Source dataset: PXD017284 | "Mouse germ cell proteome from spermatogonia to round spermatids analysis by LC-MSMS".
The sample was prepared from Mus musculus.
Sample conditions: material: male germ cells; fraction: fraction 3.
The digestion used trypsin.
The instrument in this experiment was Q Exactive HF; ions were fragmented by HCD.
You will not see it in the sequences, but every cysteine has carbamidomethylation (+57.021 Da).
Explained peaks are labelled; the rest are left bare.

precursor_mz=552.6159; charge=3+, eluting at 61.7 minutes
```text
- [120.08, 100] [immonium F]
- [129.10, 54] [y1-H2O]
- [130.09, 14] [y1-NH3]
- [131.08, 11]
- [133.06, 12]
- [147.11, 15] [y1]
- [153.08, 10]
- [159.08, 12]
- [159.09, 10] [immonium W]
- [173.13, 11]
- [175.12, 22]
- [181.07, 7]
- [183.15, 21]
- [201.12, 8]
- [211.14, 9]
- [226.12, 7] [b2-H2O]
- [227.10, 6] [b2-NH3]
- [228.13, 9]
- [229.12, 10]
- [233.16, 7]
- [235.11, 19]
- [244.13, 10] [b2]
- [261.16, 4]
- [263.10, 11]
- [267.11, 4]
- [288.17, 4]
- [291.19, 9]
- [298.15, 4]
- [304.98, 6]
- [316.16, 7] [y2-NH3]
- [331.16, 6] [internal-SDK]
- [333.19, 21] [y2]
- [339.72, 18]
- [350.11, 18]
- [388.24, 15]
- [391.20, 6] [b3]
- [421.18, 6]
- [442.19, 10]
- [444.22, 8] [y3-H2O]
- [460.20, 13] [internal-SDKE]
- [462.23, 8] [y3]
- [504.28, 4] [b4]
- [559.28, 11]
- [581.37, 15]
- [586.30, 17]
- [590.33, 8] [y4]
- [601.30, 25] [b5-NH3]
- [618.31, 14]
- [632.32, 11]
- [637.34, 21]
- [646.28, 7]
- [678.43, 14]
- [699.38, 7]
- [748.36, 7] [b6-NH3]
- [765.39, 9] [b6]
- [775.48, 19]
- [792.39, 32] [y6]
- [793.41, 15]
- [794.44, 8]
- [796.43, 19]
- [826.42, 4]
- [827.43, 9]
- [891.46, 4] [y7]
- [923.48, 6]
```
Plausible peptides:
1. KDFINFVSDKEWK: 99%
Modifications: none
Molecular formula: C78H114N18O22
Theoretical neutral mass: 1654.8355 Da
Precursor mass error: -5.8 ppm
Matched intensity: 44%
Cleavages seen: 9 of 12
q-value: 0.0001
Source protein: Thioredoxin-related transmembrane protein 1 (Tmx1, Q8VBT0)
Protein's organism: Mus musculus